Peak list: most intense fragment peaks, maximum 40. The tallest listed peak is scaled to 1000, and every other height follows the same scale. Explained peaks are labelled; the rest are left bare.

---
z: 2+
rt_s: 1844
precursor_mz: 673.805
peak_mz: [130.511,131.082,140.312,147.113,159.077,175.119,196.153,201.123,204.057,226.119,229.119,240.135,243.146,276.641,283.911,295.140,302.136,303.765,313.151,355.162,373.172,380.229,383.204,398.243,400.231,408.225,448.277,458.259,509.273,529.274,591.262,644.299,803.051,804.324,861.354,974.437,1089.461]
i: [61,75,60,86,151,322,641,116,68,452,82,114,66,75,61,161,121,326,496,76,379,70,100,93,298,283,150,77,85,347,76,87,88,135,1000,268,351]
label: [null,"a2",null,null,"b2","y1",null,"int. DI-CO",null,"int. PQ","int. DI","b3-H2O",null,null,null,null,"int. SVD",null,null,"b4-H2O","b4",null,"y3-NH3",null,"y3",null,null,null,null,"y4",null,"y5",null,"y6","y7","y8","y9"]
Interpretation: ASVDIGC(cam)DEPQR
Probability correct: 99%
Modifications: carbamidomethylation on C7
Formula: C53H87N17O22S
Monoisotopic mass: 1345.5932 Da
Explained intensity: 60%
Order not shown by the fragments: A1-S2, P10-Q11

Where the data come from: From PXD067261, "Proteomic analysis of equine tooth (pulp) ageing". Sample source (organism): Equus caballus. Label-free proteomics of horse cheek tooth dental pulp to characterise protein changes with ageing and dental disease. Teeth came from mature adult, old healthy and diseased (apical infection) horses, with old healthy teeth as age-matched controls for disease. Sample conditions: material: dental pulp of cheek tooth; extract: guanidine hydrochloride extract. Proteolysis: trypsin. Run on Q Exactive HF.